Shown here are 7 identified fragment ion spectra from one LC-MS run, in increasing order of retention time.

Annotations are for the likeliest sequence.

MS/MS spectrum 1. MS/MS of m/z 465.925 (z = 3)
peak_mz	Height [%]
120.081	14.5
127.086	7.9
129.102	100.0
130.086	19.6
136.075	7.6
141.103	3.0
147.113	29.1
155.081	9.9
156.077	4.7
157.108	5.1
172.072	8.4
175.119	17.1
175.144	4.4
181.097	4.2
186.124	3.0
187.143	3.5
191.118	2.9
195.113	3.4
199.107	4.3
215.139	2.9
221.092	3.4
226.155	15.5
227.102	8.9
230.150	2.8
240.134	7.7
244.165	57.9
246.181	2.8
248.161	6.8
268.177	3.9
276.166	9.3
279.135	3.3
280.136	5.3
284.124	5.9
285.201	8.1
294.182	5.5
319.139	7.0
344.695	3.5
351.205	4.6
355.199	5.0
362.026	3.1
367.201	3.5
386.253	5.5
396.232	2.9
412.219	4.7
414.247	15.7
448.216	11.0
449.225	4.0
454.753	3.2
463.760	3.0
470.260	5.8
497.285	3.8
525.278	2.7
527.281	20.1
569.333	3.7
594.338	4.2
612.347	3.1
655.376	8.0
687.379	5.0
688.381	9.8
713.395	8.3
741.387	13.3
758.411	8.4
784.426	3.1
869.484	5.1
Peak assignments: y1 = 147.113; y2 = 244.165; y4 = 470.260; y5 = 527.281; y6 = 655.376; y7 = 784.426; b2 = 285.201; b3 = 414.247; b5 = 612.347; b6 = 741.387; b7 = 869.484; b8(2+) = 463.760; y1-H2O = 129.102; y1-NH3 = 130.086; y2-H2O = 226.155; y3-H2O = 355.199; b2-NH3 = 268.177; b3-H2O = 396.232; b5-H2O = 594.338; b8-H2O(2+) = 454.753; a3 = 386.253; a6 = 713.395; internal-GPE = 284.124; internal-EKGP = 412.219
Leading candidate: RKEPTEKGPEPK - 0.99
Molecular formula: C60H102N18O20; Calculated monoisotopic mass: 1394.7518 Da; Backbone bonds with an ion: 8 of 11; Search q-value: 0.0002

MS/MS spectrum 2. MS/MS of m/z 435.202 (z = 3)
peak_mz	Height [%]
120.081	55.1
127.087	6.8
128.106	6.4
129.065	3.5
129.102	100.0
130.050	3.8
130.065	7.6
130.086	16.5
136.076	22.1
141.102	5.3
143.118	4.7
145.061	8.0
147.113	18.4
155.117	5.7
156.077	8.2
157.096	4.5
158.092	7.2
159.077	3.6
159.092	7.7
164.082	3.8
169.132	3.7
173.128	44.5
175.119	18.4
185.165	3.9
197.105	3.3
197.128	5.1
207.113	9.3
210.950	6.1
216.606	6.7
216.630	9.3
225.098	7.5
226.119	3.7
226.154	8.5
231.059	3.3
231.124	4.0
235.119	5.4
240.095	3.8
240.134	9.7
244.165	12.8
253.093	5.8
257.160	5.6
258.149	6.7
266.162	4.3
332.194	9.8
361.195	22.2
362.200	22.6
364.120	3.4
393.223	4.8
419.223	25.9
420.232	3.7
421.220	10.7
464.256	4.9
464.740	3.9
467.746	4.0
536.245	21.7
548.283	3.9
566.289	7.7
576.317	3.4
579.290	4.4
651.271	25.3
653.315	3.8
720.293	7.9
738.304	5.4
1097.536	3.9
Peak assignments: y1 = 147.113; y3 = 332.194; y4 = 419.223; y5 = 566.289; y6 = 653.315; b3 = 421.220; b4 = 536.245; b5 = 651.271; b6 = 738.304; y1-H2O = 129.102; y1-NH3 = 130.086; y2-H2O = 257.160; y2-NH3 = 258.149; y5-H2O = 548.283; b6-H2O = 720.293; a3 = 393.223; Imm-F = 120.081; Imm-Y = 136.076
Leading candidate: RTYDDSFSGQK - 0.99
Molecular formula: C55H82N16O21; Calculated monoisotopic mass: 1302.5840 Da; Backbone bonds with an ion: 7 of 10; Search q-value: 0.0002

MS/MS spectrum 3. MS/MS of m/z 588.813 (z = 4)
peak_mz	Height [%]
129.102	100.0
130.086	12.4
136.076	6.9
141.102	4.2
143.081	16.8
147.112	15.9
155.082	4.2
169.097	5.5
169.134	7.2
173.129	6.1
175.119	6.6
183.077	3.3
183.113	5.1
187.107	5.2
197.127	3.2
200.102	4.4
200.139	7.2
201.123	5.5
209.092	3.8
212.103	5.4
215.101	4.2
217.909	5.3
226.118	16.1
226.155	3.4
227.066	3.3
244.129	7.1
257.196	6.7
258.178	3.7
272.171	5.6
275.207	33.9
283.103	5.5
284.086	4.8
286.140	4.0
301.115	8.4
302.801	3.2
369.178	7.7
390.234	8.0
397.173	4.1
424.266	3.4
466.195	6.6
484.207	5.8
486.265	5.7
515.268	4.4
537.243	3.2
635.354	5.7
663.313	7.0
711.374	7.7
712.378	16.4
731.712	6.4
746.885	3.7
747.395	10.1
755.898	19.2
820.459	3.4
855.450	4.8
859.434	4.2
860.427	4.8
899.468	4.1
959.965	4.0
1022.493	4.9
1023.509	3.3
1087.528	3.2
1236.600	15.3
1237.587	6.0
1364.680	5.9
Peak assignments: y1 = 147.112; y2 = 275.207; y3 = 390.234; y7 = 747.395; y10 = 1087.528; y14(2+) = 755.898; b2 = 143.081; y1-H2O = 129.102; y1-NH3 = 130.086; y2-H2O = 257.196; y2-NH3 = 258.178; y3-NH3(2+) = 187.107; internal-GDL = 286.140; internal-QGD = 301.115; internal-PVRA = 424.266
Leading candidate: AAQGDLSAKPVRAPNEGSNVDKK - 0.90
Molecular formula: C98H166N32O35; Calculated monoisotopic mass: 2351.2193 Da; Backbone bonds with an ion: 7 of 22; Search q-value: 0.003

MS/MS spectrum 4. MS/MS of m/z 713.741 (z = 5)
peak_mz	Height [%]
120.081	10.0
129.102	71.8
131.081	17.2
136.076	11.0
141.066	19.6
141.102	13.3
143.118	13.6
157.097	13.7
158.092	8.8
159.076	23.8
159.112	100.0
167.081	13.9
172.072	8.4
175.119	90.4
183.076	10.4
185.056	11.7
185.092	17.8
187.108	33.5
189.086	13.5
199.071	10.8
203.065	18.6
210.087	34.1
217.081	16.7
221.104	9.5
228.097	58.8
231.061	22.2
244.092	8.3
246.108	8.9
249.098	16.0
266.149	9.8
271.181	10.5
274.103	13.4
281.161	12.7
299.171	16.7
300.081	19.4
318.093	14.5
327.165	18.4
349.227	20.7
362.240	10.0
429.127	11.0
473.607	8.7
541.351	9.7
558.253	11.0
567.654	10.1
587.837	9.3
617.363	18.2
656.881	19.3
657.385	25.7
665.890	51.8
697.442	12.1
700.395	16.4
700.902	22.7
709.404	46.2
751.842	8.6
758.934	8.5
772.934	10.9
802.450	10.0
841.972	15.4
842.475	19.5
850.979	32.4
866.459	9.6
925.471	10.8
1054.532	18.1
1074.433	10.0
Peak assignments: y1 = 175.119; y4 = 541.351; y4(2+) = 271.181; y6 = 697.442; y6(2+) = 349.227; y11(2+) = 617.363; y12(2+) = 665.890; y13(2+) = 709.404; y14(2+) = 758.934; y15(2+) = 802.450; y16(2+) = 850.979; y16(3+) = 567.654; y27(3+) = 925.471; b2 = 159.076; b3 = 246.108; b22(2+) = 1074.433; y1-NH3 = 158.092; y12-H2O(2+) = 656.881; y12-NH3(2+) = 657.385; y13-H2O(2+) = 700.395; y13-NH3(2+) = 700.902; y16-H2O(2+) = 841.972; y16-NH3(2+) = 842.475; b2-H2O = 141.066; b3-H2O = 228.097; b4-H2O = 327.165; a2 = 131.081; internal-GV-CO = 129.102; internal-GV = 157.097; internal-SV-CO = 159.112; internal-PS-H2O = 167.081; internal-GN = 172.072; internal-DS-H2O = 185.056; internal-PS = 185.092; internal-SV = 187.108; internal-TS = 189.086; internal-SE-H2O = 199.071; internal-DS = 203.065; internal-SE = 217.081; internal-DD = 231.061; internal-NE = 244.092; internal-PPA = 266.149; internal-SEG = 274.103; internal-DDS-H2O = 300.081; internal-DDS = 318.093
Leading candidate: GTSVDDSEGADDSAKEGNEPSVSPPPARDGVPIRR - 0.90
Molecular formula: C145H234N46O59; Calculated monoisotopic mass: 3563.6724 Da; Backbone bonds with an ion: 12 of 34; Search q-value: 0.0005

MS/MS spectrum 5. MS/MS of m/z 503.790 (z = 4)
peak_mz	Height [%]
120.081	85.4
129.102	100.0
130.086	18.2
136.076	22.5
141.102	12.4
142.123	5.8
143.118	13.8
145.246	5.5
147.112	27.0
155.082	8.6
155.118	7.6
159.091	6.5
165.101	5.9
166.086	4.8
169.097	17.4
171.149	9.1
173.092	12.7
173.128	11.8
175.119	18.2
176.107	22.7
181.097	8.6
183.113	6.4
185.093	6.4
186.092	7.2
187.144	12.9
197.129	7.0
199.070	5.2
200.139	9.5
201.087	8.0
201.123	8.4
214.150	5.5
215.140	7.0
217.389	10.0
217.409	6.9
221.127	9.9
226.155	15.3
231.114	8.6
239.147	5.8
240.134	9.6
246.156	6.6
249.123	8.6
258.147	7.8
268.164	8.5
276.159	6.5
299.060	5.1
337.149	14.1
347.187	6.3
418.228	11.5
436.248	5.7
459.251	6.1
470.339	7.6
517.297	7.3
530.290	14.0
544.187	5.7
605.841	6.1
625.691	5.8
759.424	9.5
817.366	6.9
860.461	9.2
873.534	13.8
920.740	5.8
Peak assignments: y1 = 147.112; y4 = 436.248; y8 = 873.534; b2 = 200.139; b5 = 459.251; b6 = 530.290; y1-H2O = 129.102; y1-NH3 = 130.086; y4-H2O = 418.228; b2-NH3 = 183.113; b5-H2O(2+) = 221.127
Leading candidate: KASTAAPAVVDQPKVLSTTK - 0.90
Molecular formula: C88H154N24O29; Calculated monoisotopic mass: 2011.1314 Da; Backbone bonds with an ion: 6 of 19; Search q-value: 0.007

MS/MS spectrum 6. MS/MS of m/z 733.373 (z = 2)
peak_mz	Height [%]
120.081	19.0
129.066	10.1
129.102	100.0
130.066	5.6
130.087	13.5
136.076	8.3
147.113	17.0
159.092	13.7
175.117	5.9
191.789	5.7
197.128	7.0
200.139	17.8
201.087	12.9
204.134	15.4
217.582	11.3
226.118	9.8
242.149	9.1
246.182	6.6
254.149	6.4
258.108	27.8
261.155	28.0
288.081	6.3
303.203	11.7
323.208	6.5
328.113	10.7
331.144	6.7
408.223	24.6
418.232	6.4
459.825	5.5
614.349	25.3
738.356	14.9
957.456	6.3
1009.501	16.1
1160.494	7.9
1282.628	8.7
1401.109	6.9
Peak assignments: y1 = 147.113; y2 = 204.134; y3 = 261.155; y4 = 408.223; y7 = 738.356; y10 = 1009.501; b2 = 129.066; b3 = 258.108; y1-H2O = 129.102; y1-NH3 = 130.087; Imm-F = 120.081; Imm-W = 159.092
Leading candidate: AGEAKGTLSGWFGGK - 0.99
Molecular formula: C66H100N18O20; Calculated monoisotopic mass: 1464.7361 Da; Backbone bonds with an ion: 8 of 14; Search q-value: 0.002

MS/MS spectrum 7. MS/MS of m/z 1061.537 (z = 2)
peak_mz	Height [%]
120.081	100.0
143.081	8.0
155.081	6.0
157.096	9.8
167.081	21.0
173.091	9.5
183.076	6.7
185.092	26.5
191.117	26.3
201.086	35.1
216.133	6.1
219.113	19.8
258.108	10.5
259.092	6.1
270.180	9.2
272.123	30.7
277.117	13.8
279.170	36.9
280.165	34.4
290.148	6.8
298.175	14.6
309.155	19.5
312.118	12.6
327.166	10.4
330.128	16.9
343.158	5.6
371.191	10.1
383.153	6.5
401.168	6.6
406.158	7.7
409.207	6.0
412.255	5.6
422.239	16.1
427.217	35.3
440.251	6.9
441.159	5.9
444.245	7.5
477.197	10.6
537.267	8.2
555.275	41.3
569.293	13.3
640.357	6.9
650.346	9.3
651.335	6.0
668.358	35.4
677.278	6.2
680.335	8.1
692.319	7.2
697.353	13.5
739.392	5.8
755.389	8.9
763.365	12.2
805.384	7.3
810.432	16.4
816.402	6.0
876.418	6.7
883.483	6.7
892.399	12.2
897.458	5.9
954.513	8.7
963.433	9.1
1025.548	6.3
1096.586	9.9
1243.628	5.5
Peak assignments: y2 = 279.170; b2 = 143.081; b4 = 327.166; b5 = 440.251; b6 = 569.293; b7 = 697.353; b8 = 810.432; b9 = 897.458; b10 = 1025.548; b11 = 1096.586; b4-H2O = 309.155; b5-H2O = 422.239; b7-NH3 = 680.335; a5 = 412.255; internal-AEA = 272.123; internal-PSI-H2O = 280.165; internal-AAF = 290.148; internal-PSI = 298.175; internal-EEA-H2O = 312.118; internal-EEA = 330.128; internal-AEAA = 343.158; internal-IEQ = 371.191; internal-EAEA = 401.168; internal-FEE = 406.158; internal-PSIE = 427.217; internal-AFEE = 477.197; internal-PSIEQ = 555.275; internal-PSIEQI = 668.358; Imm-F = 120.081
Leading candidate: AAPSIEQISKAFEEAEAAFL - 0.99
Molecular formula: C96H148N22O32; Calculated monoisotopic mass: 2121.0630 Da; Backbone bonds with an ion: 10 of 19; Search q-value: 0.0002

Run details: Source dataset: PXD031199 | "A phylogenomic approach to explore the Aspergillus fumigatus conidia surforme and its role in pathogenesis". The sample: material: conidial surface peptides (trypsin shaving); medium: potato dextrose agar. Proteins were proteolysed with trypsin. The peptides were measured on Q Exactive HF.